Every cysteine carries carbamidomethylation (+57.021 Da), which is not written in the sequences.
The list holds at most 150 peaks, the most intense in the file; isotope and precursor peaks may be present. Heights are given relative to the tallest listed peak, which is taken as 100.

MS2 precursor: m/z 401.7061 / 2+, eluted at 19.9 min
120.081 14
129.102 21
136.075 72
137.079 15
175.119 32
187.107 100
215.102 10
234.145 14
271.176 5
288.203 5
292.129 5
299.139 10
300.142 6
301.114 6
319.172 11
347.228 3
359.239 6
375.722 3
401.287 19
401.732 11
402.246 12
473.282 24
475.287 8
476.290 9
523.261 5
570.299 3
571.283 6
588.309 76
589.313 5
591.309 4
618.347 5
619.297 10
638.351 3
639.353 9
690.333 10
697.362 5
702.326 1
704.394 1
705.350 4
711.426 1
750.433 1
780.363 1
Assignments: 175.119 = y1 | 187.107 = a2 | 215.102 = b2 | 271.176 = y2-NH3 | 288.203 = y2 | 301.114 = internal DNA | 359.239 = y3 | 473.282 = y4 | 570.299 = y5-H2O | 571.283 = y5-NH3 | 588.309 = y5 | 589.313 = y5 iso1
Ranked matches:
* DVDNALR 99%
Calculated monoisotopic mass: 801.3981 Da; Backbone bonds with an ion: 5 of 6; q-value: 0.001; Protein: Talin-1 (TLN1, Q9Y490); Species: Homo sapiens; Precursor neutral mass: 801.398 Da

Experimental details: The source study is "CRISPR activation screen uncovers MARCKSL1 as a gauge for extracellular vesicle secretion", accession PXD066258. Sample from Homo sapiens. Digest: trypsin. How were the ions fragmented? By HCD.